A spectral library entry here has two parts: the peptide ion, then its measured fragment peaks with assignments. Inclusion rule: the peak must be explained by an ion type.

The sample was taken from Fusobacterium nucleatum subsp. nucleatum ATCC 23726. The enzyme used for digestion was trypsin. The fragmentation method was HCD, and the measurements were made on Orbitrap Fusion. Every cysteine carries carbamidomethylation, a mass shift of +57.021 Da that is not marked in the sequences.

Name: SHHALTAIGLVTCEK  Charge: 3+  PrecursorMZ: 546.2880
143.118[18] (IG-CO internal)
147.113[20] (y(1))
171.113[12] (IG internal)
201.124[19] (VT internal)
209.104[13] (HA internal)
225.098[16] (b(2))
258.145[17] (y(2)-H2O)
262.086[14] (TC internal)
276.156[21] (y(2))
290.081[12] (CE internal)
315.162[28] (b(6)-H2O(2+))
344.147[21] (b(3)-H2O)
350.680[18] (b(7)-H2O(2+))
359.686[22] (b(7)(2+))
362.158[28] (b(3))
433.195[37] (b(4))
436.187[49] (y(3))
537.235[100] (y(4))
629.317[35] (b(6)-H2O)
636.303[63] (y(5))
647.327[16] (b(6))
700.354[48] (b(7)-H2O)
718.364[37] (b(7))
749.387[17] (y(6))
806.409[95] (y(7))
888.469[21] (b(9))
ID confidence: firm

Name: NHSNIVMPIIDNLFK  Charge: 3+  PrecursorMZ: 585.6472
147.113[9] (y(1))
183.149[40] (PI-CO internal)
211.144[19] (PI internal)
230.077[8] (DN internal)
235.082[9] (b(2)-NH3)
252.109[33] (b(2))
294.181[16] (y(2))
321.131[6] (b(3)-H2O)
339.142[10] (b(3))
343.161[25] (IDN internal)
435.174[15] (b(4)-H2O)
439.256[9] (PIID internal)
453.185[46] (b(4))
456.245[7] (IIDN internal)
480.282[8] (y(8)(2+))
521.309[13] (y(4))
538.274[20] (a(5))
549.243[8] (b(5)-NH3)
553.299[9] (PIIDN internal)
566.269[100] (b(5))
636.336[17] (y(5))
648.313[10] (b(6)-NH3)
665.338[43] (b(6))
666.385[7] (PIIDNL internal)
749.420[35] (y(6))
796.379[7] (b(7))
862.504[15] (y(7))
959.557[38] (y(8))
ID confidence: firm

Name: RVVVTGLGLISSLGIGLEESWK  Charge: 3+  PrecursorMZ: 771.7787
159.092[5] (Imm-W)
171.113[7] (GL internal)
173.129[4] (VT-CO internal)
201.124[6] (VT internal)
259.093[4] (EE internal)
300.156[4] (GLE internal)
333.193[11] (y(2))
345.178[4] (SSLG internal)
363.238[4] (b(7)(2+))
391.749[13] (b(8)(2+))
420.225[19] (y(3))
448.291[10] (b(9)(2+))
454.314[4] (b(4))
504.833[5] (b(10)(2+))
531.258[6] (y(4)-H2O)
549.268[15] (y(4))
612.384[18] (b(6))
678.311[11] (y(5))
697.474[6] (a(7))
725.469[11] (b(7))
754.495[5] (a(8))
782.491[100] (b(8))
791.396[10] (y(6))
848.417[46] (y(7))
867.580[34] (a(9))
895.575[97] (b(9))
961.502[12] (y(8))
980.665[12] (a(10))
1008.660[13] (b(10))
1018.523[45] (y(9))
1095.691[5] (b(11))
1131.607[7] (y(10))
1154.728[5] (a(12))
1164.713[20] (b(12)-H2O)
1182.724[8] (b(12))
1218.641[7] (y(11))
1305.673[13] (y(12))
1352.831[13] (b(14))
ID confidence: firm

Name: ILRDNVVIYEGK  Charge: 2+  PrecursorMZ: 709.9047
129.102[58] (y(1)-H2O)
130.086[26] (y(1)-NH3)
136.076[69] (Imm-Y)
147.113[39] (y(1))
185.165[41] (VI-CO internal)
186.124[24] (y(2)-H2O)
204.135[100] (y(2))
213.160[17] (VI internal)
315.167[41] (y(3)-H2O)
333.178[29] (y(3))
496.242[41] (y(4))
498.305[14] (b(4))
609.326[16] (y(5))
690.380[16] (y(6)-H2O)
782.490[36] (a(7))
810.485[89] (b(7))
895.574[48] (a(8))
923.569[76] (b(8))
1058.636[28] (a(9))
1086.632[25] (b(9))
1187.678[28] (a(10))
1215.672[27] (b(10))
ID confidence: firm